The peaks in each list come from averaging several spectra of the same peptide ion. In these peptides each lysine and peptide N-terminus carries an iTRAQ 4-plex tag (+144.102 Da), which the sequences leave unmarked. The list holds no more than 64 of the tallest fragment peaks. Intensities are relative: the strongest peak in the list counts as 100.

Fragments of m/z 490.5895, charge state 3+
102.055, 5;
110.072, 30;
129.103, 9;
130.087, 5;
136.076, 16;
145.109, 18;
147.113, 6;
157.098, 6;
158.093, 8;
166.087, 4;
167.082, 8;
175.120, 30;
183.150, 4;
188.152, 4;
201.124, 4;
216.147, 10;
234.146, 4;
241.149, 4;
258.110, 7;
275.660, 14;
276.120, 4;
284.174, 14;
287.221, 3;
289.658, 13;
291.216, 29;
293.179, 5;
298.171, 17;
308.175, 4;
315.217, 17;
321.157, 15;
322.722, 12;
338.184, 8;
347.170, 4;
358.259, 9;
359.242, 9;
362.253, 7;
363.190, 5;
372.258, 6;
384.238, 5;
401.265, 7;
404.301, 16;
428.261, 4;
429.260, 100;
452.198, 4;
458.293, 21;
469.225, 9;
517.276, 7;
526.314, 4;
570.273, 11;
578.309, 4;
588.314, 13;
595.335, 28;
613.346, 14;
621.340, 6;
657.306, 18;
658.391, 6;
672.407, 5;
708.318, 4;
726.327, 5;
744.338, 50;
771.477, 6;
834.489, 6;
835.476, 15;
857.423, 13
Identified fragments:
429.260,b3
744.338,y6
175.120,y1
595.335,b5-H2O
657.306,y5
145.109,intact tag
315.217,b2
136.076,immonium Y
321.157,y2-NH3
613.346,b5
857.423,y7
570.273,y4
216.147,b1
469.225,y3
338.184,y2
158.093,y1-NH3
258.110,SST-H2O internal
401.265,a3
726.327,y6-H2O
188.152,a1
201.124,SI internal
526.314,b4
452.198,y3-NH3
276.120,SST internal
287.221,a2
Sequence: AVNPSISSTMYR (almost certain)
Elemental formula: C60[13C]3H104N17[15N]O20S
Backbone bonds with an ion: 11 of 11
Order not shown by the fragments: none

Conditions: The sample was prepared from Plasmodium falciparum. The fragmentation method was HCD.